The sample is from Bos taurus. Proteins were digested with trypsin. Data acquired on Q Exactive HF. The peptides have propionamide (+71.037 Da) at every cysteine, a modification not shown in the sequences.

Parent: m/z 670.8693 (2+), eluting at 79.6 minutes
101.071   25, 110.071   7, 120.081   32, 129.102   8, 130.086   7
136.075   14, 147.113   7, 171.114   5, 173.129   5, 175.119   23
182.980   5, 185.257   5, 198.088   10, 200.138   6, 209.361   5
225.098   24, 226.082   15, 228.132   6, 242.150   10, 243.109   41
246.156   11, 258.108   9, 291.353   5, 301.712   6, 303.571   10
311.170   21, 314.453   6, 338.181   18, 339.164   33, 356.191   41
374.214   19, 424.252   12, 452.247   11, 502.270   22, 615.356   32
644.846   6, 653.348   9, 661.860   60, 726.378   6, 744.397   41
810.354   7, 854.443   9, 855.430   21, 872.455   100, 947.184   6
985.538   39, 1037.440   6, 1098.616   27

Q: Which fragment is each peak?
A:
101.071	a1+
175.119	y1+
200.138	internal NL-CO
225.098	b2-H2O+
226.082	b2-NH3+
228.132	internal NL
242.150	internal IQ
243.109	b2+
246.156	y2+
258.108	internal QE
338.181	b3-H2O+
339.164	b3-NH3+
356.191	b3+
374.214	y3+
452.247	b4-NH3+
502.270	y4+
615.356	y5+
661.860	precursor-H2O++
726.378	b6+
744.397	y6+
854.443	y7-H2O+
855.430	y7-NH3+
872.455	y7+
985.538	y8+
1098.616	y9+

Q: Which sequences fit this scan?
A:
1. QNLIQELQQAR | 99%

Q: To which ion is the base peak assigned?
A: m/z 872.455 corresponds to y7+, i.e. the last 7 residues (QELQQAR), charge 1+.